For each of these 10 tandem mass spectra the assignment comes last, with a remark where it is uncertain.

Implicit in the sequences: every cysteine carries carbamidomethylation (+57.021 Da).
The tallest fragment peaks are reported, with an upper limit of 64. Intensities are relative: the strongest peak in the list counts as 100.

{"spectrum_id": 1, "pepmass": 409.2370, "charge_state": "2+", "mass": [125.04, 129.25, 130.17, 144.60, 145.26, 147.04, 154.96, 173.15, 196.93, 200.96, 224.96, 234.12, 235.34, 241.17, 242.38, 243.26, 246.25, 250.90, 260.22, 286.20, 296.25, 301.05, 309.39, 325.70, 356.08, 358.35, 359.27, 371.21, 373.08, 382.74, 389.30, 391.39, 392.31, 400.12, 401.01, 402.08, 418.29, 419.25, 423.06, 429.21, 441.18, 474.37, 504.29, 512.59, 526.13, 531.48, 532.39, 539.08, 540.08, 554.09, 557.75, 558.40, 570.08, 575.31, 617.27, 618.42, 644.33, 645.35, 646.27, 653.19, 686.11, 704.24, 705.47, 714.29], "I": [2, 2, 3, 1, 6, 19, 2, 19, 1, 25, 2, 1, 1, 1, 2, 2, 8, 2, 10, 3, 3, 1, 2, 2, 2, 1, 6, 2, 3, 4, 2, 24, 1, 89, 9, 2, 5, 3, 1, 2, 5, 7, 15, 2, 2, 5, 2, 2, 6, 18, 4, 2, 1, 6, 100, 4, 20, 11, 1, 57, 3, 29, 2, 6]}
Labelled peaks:
617.27 y5
400.12 parent-H2O^2+
653.19 b6-H2O
704.24 y6
200.96 b2
173.15 a2
147.04 y1
504.29 y4
260.22 y2
540.08 b5-H2O
618.42 y5 M+1
286.20 a3
296.25 b3-H2O
558.40 b5
371.21 y3-H2O
What it could be:
1. LSIDEIK: 0.90
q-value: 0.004
Measured neutral mass: 816.459 Da

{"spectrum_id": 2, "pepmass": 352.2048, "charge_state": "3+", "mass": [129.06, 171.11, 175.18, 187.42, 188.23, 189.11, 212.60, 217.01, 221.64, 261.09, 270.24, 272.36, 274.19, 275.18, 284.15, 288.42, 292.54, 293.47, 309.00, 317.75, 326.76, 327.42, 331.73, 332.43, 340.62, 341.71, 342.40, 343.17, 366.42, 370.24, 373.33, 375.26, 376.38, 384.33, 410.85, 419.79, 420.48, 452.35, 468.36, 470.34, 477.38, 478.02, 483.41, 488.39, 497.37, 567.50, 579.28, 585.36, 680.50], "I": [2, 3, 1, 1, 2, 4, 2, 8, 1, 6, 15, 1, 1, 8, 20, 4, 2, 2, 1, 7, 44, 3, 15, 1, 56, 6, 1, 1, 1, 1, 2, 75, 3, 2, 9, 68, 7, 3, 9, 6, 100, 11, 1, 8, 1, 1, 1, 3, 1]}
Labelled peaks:
375.26 y3
340.62 b6^2+
284.15 b5^2+ or y5-H2O^2+
331.73 b6-H2O^2+
270.24 b2
488.39 y4
275.18 b5-H2O^2+
470.34 b4
585.36 y5
452.35 b4-H2O
680.50 b6
What it could be:
1. LREAPIAER: 0.85
2. something else: 0.15
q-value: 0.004
Measured neutral mass: 1053.593 Da

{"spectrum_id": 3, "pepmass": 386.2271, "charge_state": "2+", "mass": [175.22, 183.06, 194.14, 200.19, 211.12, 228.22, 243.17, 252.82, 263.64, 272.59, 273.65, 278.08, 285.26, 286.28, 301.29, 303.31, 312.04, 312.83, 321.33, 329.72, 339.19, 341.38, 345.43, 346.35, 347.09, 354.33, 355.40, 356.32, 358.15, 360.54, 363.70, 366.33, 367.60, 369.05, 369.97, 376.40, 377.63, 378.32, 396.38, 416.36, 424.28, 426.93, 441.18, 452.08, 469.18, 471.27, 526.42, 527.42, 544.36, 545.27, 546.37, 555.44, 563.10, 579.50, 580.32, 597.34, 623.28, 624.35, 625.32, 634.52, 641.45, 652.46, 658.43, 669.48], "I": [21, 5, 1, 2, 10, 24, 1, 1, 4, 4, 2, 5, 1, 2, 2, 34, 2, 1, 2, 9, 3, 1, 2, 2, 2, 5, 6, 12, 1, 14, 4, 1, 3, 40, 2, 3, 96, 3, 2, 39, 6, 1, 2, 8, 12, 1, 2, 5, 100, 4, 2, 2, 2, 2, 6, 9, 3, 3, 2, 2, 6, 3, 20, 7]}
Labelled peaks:
544.36 y5
377.63 parent-H2O^2+
416.36 y4
303.31 y3
228.22 b2
175.22 y1
658.43 y6
356.32 b3
211.12 b2-NH3
329.72 y6^2+
597.34 b6
641.45 y6-NH3
580.32 b6-NH3
527.42 y5-NH3
545.27 y5 M+1
339.19 b3-NH3
526.42 b5
What it could be:
1. LNQLGAR: 0.85
2. something else: 0.15
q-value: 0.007
Measured neutral mass: 770.440 Da

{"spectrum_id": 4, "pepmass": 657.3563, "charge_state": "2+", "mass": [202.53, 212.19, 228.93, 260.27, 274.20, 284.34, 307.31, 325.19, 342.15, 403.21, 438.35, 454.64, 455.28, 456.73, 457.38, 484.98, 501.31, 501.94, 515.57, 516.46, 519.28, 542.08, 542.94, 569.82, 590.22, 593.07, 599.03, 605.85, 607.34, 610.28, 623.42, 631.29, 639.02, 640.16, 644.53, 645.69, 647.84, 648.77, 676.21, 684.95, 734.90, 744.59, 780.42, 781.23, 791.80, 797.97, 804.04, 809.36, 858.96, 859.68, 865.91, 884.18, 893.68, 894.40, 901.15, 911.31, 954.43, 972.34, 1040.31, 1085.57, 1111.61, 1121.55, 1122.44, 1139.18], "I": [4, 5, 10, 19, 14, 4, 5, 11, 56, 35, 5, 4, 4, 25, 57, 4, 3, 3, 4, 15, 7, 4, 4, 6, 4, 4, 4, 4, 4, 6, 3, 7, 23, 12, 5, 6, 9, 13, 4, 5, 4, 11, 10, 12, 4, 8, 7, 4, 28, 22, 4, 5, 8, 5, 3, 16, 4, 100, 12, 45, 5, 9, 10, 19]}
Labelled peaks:
972.34 y8
342.15 b3
1085.57 y9
403.21 y3
911.31 b8
516.46 y4
274.20 y2
781.23 b7-NH3
1040.31 b9
744.59 y6
325.19 b3-NH3
228.93 b2
780.42 b7-H2O
1122.44 b10-NH3
1121.55 b10-H2O
438.35 b4-NH3
1111.61 a10
894.40 b8-NH3
212.19 b2-NH3
455.28 b4
954.43 y8-H2O
What it could be:
1. NNILDDLLEVR: 0.99
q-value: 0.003
Measured neutral mass: 1312.698 Da

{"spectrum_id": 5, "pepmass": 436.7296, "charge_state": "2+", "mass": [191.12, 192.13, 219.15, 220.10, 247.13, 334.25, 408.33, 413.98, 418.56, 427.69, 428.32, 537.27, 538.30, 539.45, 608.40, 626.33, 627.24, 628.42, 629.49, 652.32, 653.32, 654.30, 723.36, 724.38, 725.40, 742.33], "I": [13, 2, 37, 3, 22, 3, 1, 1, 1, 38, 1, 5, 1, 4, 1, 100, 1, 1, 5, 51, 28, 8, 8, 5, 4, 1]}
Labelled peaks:
626.33 y6
427.69 parent-H2O^2+
219.15 a2
247.13 b2
539.45 y5
334.25 b3
627.24 y6 M+1
What it could be:
1. FVSGSTFK: 0.65
2. something else: 0.35
Measured neutral mass: 871.445 Da

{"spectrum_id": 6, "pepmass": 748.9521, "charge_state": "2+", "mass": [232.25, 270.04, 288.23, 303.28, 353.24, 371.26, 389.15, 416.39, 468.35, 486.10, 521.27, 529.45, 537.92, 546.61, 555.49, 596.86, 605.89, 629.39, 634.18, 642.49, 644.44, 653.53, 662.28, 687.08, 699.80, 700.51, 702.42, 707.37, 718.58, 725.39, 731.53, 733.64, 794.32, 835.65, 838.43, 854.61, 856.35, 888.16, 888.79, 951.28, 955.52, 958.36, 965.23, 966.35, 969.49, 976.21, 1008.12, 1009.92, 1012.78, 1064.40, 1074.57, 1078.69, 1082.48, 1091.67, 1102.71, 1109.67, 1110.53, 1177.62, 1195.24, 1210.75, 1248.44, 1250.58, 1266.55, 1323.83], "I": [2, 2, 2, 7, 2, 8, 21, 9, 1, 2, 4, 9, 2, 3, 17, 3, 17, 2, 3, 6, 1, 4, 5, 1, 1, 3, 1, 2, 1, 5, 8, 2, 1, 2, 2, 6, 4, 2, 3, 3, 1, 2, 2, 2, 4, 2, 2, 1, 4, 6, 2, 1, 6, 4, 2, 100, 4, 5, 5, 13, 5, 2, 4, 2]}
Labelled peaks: none made
What it could be: no confident match
Measured neutral mass: 1495.890 Da

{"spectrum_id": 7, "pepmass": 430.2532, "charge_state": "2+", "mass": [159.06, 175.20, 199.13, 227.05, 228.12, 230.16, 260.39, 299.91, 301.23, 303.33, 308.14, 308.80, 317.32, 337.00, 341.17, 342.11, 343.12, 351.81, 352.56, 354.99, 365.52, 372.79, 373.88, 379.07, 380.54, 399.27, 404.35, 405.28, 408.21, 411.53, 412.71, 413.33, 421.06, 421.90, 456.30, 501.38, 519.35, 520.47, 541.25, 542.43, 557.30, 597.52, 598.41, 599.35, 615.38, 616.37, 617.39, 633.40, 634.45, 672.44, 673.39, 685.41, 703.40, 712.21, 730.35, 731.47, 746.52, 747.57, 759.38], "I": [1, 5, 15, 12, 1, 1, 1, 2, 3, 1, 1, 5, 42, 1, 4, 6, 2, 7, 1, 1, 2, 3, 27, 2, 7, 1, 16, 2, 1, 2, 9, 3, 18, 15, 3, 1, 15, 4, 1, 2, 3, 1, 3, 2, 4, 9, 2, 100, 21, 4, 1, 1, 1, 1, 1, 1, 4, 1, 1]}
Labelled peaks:
633.40 y5
317.32 y5^2+
373.88 y6^2+
634.45 y5 M+1
421.06 parent-H2O^2+
404.35 y3
199.13 a2
519.35 y4
227.05 b2
616.37 y5-NH3
175.20 y1
341.17 b3
746.52 y6
615.38 y5-H2O
520.47 y4 M+1
456.30 b4
557.30 b5
405.28 y3 M+1
617.39 y5-NH3 M+1
747.57 y6 M+1
What it could be:
1. LLNDTKR: 0.95
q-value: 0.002
Measured neutral mass: 858.492 Da

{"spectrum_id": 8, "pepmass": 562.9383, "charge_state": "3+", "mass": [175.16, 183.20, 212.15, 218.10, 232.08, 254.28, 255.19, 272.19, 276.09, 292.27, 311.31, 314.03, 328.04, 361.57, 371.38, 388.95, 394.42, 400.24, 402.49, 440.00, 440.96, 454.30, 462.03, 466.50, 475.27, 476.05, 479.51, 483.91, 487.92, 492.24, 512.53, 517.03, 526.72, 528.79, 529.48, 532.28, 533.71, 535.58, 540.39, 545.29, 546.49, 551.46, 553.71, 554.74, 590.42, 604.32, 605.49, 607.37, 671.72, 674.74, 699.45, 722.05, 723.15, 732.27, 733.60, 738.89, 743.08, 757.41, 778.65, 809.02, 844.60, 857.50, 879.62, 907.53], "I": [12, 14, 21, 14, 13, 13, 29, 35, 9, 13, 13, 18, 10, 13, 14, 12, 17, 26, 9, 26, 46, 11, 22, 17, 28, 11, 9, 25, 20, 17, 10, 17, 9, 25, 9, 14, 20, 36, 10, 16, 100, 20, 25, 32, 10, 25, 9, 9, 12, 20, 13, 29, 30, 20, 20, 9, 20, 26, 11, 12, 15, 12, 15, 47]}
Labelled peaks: none made
What it could be: no peptide assigned
Measured neutral mass: 1685.793 Da

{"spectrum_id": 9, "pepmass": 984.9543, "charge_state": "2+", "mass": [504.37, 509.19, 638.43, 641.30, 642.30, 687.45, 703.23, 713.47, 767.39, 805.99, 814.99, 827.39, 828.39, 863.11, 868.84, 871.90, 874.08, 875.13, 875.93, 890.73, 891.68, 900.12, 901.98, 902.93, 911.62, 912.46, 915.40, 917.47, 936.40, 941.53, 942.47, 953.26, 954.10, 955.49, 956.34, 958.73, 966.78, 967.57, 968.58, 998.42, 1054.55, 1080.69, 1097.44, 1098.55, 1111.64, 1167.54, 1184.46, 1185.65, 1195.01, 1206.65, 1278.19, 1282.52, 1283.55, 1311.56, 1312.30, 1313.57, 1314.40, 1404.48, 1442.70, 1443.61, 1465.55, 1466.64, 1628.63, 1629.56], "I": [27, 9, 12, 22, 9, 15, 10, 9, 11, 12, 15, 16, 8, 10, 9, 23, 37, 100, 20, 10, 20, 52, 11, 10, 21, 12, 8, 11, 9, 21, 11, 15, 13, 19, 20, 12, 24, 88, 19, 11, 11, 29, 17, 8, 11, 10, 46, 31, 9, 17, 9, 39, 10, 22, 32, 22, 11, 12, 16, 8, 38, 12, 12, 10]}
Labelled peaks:
900.12 y17^2+
1184.46 y11
1465.55 b14
1185.65 y11 M+1
504.37 y5
1311.56 b13-NH3
1313.57 y12
641.30 y6
941.53 y8
1097.44 y10
1442.70 y13
827.39 y7
814.99 y15^2+
1628.63 y15
1466.64 b14 M+1
638.43 b7-H2O
998.42 y9
767.39 b8-H2O
942.47 y8 M+1
1314.40 y12 M+1
1629.56 y15 M+1
1167.54 y11-NH3
509.19 b6-H2O
642.30 y6 M+1
828.39 y7 M+1
1443.61 y13 M+1
1098.55 y10 M+1
What it could be:
1. GLGLGEEESVGNWHGNGEK: 0.99
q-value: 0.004
Measured neutral mass: 1967.894 Da

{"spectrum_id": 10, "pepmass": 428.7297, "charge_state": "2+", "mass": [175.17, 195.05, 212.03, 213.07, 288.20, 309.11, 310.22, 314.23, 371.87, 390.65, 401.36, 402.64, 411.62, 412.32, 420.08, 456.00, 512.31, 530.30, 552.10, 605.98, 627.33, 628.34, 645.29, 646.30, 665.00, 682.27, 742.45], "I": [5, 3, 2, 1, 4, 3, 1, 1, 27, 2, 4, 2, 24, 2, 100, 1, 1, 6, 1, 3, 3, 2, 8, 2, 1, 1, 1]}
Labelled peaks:
420.08 parent-H2O^2+
371.87 y6^2+
645.29 y5
530.30 y4
175.17 y1
288.20 y2
401.36 y3
195.05 b2-NH3
627.33 y5-H2O
309.11 b3-H2O
212.03 b2
646.30 y5 M+1
What it could be:
1. NPDEILR: 0.98
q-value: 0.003
Measured neutral mass: 855.445 Da

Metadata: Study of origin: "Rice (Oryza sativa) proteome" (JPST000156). The biological material was derived from Oryza sativa. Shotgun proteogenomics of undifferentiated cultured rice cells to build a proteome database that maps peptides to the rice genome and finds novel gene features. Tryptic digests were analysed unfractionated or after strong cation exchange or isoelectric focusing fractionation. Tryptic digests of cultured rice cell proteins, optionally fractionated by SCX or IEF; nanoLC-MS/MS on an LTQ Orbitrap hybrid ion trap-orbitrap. Proteins were cut into peptides with trypsin. Recorded on LTQ Orbitrap. Fragment masses are of low resolution, good to about 0.5 m/z.